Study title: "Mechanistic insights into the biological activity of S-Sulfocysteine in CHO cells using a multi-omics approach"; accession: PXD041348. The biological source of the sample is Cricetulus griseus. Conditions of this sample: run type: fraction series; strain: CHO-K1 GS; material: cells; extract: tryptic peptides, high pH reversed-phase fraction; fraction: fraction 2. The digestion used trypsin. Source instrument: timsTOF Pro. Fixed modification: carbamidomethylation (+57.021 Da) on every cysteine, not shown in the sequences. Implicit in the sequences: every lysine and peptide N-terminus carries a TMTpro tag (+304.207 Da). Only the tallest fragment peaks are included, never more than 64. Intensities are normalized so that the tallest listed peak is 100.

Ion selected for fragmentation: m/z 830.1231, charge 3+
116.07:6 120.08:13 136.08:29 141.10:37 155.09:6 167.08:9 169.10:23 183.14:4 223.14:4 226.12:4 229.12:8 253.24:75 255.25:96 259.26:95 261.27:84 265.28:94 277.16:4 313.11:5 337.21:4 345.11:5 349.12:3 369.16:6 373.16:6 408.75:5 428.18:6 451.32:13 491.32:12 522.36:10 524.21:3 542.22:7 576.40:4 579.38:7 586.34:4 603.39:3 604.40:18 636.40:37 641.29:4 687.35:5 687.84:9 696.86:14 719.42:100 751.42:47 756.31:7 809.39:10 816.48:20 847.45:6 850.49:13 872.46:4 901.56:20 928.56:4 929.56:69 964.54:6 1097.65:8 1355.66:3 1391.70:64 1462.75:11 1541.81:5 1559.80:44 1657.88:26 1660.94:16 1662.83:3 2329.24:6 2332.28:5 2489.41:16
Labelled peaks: 451.32 -> y1, 522.36 -> y2, 579.38 -> y3, 636.40 -> y4, 751.42 -> y5, 850.49 -> y6, 964.54 -> y7, 1391.70 -> y12, 1462.75 -> y13, 1559.80 -> y14, 491.32 -> b2, 604.40 -> b3, 719.42 -> b4, 816.48 -> b5, 929.56 -> b6, 1097.65 -> b8, 687.35 -> y12-H2O++, 687.84 -> y12-NH3++, 576.40 -> a3, 901.56 -> a6, 428.18 -> internal PAGDS, 542.22 -> internal PAGDSN
Top hit: SVIDPIPAPAGDSNVDGGAK
How sure: 99%
Mods: only the fixed ones | Monoisotopic mass: 2487.3466 Da | Mass error: +0.3 ppm | Intensity explained: 41% | Cleavages seen: 14 of 19 | Precursor neutral mass: 2487.347 Da | Stretches of unproven order: S1-V2, P9-S13